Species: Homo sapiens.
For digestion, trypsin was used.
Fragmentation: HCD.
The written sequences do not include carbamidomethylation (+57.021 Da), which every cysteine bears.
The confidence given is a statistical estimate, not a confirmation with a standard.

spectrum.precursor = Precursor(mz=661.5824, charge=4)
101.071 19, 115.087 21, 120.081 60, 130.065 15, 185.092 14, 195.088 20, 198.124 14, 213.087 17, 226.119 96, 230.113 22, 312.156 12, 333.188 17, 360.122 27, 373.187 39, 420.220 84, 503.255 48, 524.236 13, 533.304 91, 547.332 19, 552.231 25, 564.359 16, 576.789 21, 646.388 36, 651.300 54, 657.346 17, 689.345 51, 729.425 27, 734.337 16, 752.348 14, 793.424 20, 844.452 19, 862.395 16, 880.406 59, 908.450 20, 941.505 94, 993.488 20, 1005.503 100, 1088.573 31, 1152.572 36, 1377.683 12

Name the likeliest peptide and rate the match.
GHNGWVTQIATTPQFPDM[+15.9949]ILSASR 99%

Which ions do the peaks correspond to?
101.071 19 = imm(Q), 115.087 21 = none, 120.081 60 = imm(F), 130.065 15 = none, 185.092 14 = PD-CO internal, 195.088 20 = b2, 198.124 14 = PQ-CO internal, 213.087 17 = PD internal, 226.119 96 = PQ internal, 230.113 22 = TQ internal, 312.156 12 = none, 333.188 17 = y3, 360.122 27 = PDM[+15.9949] internal, 373.187 39 = PQF internal, 420.220 84 = y4, 503.255 48 = y9^2, 524.236 13 = a5, 533.304 91 = y5, 547.332 19 = none, 552.231 25 = b5, 564.359 16 = none, 576.789 21 = y10^2, 646.388 36 = y6, 651.300 54 = b6, 657.346 17 = y12-CH4SO^2, 689.345 51 = y12^2, 729.425 27 = y7-CH4SO, 734.337 16 = b7-H2O, 752.348 14 = b7, 793.424 20 = y7, 844.452 19 = y8-CH4SO, 862.395 16 = b8-H2O, 880.406 59 = b8, 908.450 20 = y8, 941.505 94 = y9-CH4SO, 993.488 20 = b9, 1005.503 100 = y9, 1088.573 31 = y10-CH4SO, 1152.572 36 = y10, 1377.683 12 = y12

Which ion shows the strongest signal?
The identity of the m/z 1005.503 peak is y9: the last 9 residues (PDMILSASR), charge 1+.

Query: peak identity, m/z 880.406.
The peak at m/z 880.406 comes from b8, that is, the first 8 residues (GHNGWVTQ), charge 1+.

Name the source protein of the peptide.
Small ribosomal subunit protein RACK1 (RACK1, P63244), residues 13 to 36.

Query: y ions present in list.
y3, y4, y5, y6, y7, y8, y9, y10 and y12.